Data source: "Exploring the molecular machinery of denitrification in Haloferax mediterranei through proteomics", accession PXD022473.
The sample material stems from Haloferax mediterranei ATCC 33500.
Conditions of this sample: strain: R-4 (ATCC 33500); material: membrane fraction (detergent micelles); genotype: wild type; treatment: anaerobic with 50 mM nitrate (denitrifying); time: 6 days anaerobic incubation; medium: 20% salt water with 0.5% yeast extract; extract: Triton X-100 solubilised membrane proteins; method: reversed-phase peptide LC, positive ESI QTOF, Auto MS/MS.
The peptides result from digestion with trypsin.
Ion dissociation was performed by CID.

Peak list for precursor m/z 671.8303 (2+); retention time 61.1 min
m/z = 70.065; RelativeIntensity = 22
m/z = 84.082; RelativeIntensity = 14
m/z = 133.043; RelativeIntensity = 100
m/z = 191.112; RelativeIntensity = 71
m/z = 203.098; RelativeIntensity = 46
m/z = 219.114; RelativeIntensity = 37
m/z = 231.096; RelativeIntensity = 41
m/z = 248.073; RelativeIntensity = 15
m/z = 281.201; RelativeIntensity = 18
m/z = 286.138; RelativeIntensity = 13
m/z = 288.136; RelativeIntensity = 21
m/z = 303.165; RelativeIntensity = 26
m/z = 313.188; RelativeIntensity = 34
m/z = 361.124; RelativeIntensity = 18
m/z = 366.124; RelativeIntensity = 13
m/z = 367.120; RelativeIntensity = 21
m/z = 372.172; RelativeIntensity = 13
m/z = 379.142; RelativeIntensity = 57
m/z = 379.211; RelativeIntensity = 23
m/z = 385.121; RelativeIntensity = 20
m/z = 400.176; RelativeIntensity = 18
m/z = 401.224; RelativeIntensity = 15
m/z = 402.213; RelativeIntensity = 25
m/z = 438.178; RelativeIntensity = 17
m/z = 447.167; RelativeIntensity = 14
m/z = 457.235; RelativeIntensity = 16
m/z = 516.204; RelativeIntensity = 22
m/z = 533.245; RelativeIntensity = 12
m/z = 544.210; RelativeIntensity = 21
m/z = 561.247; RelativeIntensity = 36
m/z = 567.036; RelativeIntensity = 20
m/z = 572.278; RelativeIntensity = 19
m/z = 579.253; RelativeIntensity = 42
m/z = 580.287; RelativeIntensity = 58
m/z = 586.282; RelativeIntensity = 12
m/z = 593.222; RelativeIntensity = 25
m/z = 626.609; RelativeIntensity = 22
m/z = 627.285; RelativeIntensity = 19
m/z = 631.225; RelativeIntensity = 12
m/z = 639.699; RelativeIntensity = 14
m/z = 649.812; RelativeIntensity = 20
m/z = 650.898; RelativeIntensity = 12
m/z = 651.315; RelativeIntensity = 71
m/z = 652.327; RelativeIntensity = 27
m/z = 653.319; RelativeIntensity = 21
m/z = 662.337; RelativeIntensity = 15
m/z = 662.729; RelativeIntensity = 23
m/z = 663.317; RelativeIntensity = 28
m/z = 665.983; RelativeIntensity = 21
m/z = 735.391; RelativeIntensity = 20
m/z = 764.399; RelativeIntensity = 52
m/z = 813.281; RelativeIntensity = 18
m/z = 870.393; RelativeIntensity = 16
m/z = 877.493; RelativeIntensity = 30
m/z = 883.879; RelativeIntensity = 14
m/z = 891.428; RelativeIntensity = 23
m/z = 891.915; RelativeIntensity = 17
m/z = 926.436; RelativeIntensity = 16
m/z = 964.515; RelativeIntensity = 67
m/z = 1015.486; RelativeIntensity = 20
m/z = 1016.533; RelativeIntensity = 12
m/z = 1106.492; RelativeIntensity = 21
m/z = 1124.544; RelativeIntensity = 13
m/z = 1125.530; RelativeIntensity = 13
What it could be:
1. AFC(cam)SILAYNQR (very strong, 99%)
Modified residues: carbamidomethylation on C3
Error: -2.9 ppm
Intensity explained: 38%
Cleavages seen: 7 of 10
Termini: one end was not made by the enzyme
Residues whose order the peaks leave open: A1-F2, N9-R11
Explained peaks: immonium C(cam) = 133.043, y5 = 651.315, y8 = 964.515, y4 = 580.287, b3 = 379.142, y6 = 764.399, b5 = 579.253, b2 = 219.114, b5-H2O = 561.247, y7 = 877.493, precursor-NH3++ = 663.317, b3-H2O = 361.124, b8 = 926.436, y9 = 1124.544